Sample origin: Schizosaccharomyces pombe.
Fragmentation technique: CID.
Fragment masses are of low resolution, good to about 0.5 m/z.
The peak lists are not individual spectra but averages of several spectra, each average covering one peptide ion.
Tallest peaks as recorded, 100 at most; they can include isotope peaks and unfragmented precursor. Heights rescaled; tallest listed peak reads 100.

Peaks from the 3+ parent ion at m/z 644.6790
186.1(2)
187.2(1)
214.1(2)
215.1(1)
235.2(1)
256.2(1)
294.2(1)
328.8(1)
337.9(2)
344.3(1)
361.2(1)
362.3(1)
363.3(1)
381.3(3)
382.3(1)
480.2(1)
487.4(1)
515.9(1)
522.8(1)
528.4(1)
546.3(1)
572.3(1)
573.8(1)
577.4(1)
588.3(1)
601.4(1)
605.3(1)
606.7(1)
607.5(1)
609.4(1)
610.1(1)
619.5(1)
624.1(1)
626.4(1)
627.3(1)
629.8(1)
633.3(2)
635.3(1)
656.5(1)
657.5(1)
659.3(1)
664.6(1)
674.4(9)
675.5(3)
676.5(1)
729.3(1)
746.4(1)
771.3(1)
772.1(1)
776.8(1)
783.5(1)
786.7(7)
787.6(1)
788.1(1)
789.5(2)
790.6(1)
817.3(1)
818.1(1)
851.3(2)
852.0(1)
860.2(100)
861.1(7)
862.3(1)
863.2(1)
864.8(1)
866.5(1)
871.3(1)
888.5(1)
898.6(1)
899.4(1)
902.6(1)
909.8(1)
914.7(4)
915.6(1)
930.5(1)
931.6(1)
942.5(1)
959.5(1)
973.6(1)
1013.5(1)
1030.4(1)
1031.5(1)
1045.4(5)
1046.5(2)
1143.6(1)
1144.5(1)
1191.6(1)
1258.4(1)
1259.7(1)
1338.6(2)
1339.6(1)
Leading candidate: NVFDEAIVAALDPPVPHK (prob. 0.90)
Formula: C89H138N22O26
Calculated monoisotopic mass: 1931.0153 Da
Matched intensity: 68%
Protein's organism: Schizosaccharomyces pombe
Peak identities: 381.3 y3, 674.4 y6, 337.9 y6++, 786.7 y15++, 860.2 y16++, 214.1 b2, 1338.6 b13-NH3, 382.3 y3 isotope, 675.5 y6 isotope, 1339.6 b13-NH3 isotope